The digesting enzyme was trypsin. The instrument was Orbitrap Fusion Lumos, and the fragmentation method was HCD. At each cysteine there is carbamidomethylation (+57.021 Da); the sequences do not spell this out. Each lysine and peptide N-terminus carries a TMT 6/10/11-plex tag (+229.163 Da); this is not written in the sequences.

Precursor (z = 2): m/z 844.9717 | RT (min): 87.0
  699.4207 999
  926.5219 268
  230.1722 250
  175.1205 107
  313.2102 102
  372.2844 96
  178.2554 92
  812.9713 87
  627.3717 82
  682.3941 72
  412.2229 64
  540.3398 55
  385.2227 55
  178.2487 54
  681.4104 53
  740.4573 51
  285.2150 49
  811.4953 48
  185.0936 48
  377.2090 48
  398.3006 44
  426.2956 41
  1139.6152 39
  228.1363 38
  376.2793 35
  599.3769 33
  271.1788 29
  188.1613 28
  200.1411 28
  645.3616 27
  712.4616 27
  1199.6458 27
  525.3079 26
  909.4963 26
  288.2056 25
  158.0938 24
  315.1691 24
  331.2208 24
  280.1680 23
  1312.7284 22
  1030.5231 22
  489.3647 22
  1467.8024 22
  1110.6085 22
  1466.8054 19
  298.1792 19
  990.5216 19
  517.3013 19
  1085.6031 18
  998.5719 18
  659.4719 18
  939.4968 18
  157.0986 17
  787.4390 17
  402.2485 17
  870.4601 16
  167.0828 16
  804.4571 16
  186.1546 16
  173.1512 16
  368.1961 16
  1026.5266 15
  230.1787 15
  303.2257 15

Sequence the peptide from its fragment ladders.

From precursor m/z 844.9717 and charge 2+, the neutral mass comes to 1687.929 Da.

y series, read from the C-terminus, beginning at water plus a proton (19.018):
y1 175.1205: +156.1027 = R
y2 288.2056: +113.0851 = L/I
y3 402.2485: +114.0429 = N
y 699.4207: +297.1722 = an open gap
y 998.5719: +299.1512 = a gap that fits L/I + W (order open)
y 1085.6031: +87.0312 = S
y 1199.6458: +114.0427 = N
y 1312.7284: +113.0826 = L/I
Final y -> MH+: 376.21 = M(+15.99) with the terminal +229.16

Series: b; read from: N-terminus; start: a proton (1.007):
b1 377.2090: +376.2017 = M(+15.99) with the terminal +229.16
b 804.4571: +427.2481 = an open gap
b 990.5216: +186.0645 = a gap that fits W, or A + D, or E + G (order open)

Between the cleavages of b 804.4571 and y 998.5719, by the precursor mass: 113.09 = L/I

Reading, N- to C-terminus: M[+15.9949]LNSL(186.0645 Da)(297.1722 Da)NLR (unresolved stretches are given as masses). L = Leu or Ile.

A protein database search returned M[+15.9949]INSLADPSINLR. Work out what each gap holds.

AD accounts for the 186.0645 gap (calc. 186.064).
PSI accounts for the 297.1722 gap (calc. 297.169).
Total: 1687.913 Da calculated, 1687.929 Da from the precursor.

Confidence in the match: 0.99
Peak annotations:
mz,ion
699.4207,y6
926.5219,b7-CH4SO
230.1722,whole tag
175.1205,y1
812.9713,precursor-CH4SO++
627.3717,b4-CH4SO
682.3941,y6-NH3
412.2229,internal PSIN
540.3398,b3-CH4SO
385.2227,y3-NH3
681.4104,y6-H2O
740.4573,b5-CH4SO
811.4953,b6-CH4SO
185.0936,internal PS
377.2090,b1
426.2956,b2-CH4SO
228.1363,internal IN
271.1788,y2-NH3
200.1411,internal IN-CO
1199.6458,y11
525.3079,internal PSINL
288.2056,y2
158.0938,y1-NH3
315.1691,internal INS
280.1680,internal PSI-H2O
1312.7284,y12
1110.6085,b9-CH4SO
298.1792,internal PSI
990.5216,b7
1085.6031,y10
998.5719,y9
157.0986,internal PS-CO
402.2485,y3
167.0828,internal PS-H2O
804.4571,b5